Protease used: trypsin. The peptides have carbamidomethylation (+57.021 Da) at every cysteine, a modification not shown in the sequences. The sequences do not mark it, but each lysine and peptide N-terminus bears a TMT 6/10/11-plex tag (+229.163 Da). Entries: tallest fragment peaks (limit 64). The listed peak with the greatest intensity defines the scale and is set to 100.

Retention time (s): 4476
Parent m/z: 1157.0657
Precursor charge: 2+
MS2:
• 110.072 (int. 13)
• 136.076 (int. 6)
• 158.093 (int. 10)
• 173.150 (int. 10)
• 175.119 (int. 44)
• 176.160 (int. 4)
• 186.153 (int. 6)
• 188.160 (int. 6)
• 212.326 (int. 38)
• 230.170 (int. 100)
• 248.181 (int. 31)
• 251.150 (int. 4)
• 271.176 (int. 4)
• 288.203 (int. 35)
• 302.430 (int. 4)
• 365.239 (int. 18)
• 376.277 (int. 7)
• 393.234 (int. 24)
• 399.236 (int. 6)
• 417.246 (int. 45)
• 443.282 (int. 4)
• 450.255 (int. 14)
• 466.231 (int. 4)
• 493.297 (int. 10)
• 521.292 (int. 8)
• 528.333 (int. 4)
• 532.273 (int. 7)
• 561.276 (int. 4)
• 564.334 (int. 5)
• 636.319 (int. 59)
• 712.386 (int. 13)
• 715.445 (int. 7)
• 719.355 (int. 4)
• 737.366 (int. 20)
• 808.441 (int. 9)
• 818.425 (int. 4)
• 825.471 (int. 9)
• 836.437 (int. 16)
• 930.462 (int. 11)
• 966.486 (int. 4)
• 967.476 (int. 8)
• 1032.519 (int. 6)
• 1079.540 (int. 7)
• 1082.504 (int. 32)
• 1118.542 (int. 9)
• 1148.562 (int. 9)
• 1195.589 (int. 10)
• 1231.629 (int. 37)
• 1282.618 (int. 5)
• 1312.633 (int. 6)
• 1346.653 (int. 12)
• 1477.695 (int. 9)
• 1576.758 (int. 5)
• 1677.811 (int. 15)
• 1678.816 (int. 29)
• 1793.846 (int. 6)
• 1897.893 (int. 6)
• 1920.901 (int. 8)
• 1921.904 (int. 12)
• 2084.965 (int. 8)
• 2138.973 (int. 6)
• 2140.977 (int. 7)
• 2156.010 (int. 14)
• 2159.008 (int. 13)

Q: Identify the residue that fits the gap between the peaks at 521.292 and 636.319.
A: Gap: 115.027 | Match: aspartate (D) | Residue mass: 115.027

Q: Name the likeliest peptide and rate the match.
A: YGADTVMDLSTGGGNLDEIR
Conf.: near certain

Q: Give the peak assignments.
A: y1 (175.12), y2 (288.20), y3 (417.25), y4 (532.27), y9 (930.46), y11 (1118.54), y12 (1231.63), y13 (1346.65), y14 (1477.70), y15 (1576.76), y16 (1677.81), y19 (1920.90), b1 (393.23), b2 (450.26), b3 (521.29), b4 (636.32), b5 (737.37), b6 (836.44), b7 (967.48), b8 (1082.50), b9 (1195.59), b10 (1282.62), y1-NH3 (158.09), y2-NH3 (271.18), y3-H2O (399.24), b5-H2O (719.36), b6-H2O (818.43), a1 (365.24), a3 (493.30), a6 (808.44), parent-NH3^2+ (1148.56), Imm-Y (136.08), intact tag (230.17), y16 isotope (1678.82), y19 isotope (1921.90)

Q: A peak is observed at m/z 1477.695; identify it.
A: The peak at m/z 1477.695 is the ion y14, which here means the last 14 residues (MDLSTGGGNLDEIR), charge 1+.

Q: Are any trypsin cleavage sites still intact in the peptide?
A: None were missed.

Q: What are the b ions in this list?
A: b1, b2, b3, b4, b5, b6, b7, b8, b9 and b10.

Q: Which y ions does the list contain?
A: y1, y2, y3, y4, y9, y11, y12, y13, y14, y15, y16 and y19.